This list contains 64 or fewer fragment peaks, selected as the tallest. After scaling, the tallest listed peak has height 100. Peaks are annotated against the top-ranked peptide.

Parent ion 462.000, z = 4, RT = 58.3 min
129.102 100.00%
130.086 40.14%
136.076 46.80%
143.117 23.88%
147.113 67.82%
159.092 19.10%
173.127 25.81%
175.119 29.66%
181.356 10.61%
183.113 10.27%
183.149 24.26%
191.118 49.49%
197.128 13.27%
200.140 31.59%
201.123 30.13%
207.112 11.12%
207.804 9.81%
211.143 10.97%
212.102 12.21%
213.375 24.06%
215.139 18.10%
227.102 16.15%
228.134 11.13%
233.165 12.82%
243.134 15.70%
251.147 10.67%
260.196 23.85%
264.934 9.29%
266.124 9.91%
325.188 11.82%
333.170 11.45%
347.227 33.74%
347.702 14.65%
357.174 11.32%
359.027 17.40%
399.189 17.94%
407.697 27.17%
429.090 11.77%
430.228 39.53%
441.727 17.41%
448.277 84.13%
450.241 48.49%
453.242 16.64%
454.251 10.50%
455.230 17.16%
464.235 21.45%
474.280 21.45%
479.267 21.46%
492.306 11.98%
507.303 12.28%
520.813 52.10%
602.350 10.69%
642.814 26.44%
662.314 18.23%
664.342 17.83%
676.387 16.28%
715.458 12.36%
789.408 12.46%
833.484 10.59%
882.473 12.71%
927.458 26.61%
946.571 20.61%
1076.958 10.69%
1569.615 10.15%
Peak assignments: 129.102 (y1-H2O); 448.277 (y4); 147.113 (y1); 191.118 (a2); 130.086 (y1-NH3); 347.227 (y3); 407.697 (b7 2+); 927.458 (b8); 642.814 (b11 2+); 260.196 (y2); 464.235 (b8 2+); 399.189 (b7-NH3 2+); 455.230 (b8-H2O 2+); 676.387 (y6); 507.303 (y9-H2O 2+); 357.174 (b6 2+)
Best hit: AFKDHNTILEDLTSIK
Match confidence: very high
Modifications: none
Chemical formula: C82H133N21O27
Monoisotopic mass: 1843.9680 Da
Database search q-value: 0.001
Residues the ladder does not order: A1-N6, L9-E10

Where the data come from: The sample material stems from Maribacter sp. MAR_2009_72. Sample conditions: strain: MAR_2009_72 (DSM 29384); material: cells; medium: HaHa_100V with 0.3 g/L casamino acids; treatment: galactose; dose: 2 g/L; time: harvest at OD600 0.25. Proteins were cut into peptides with trypsin. Mass spectrometer: Q Exactive HF. Fragmentation method: HCD.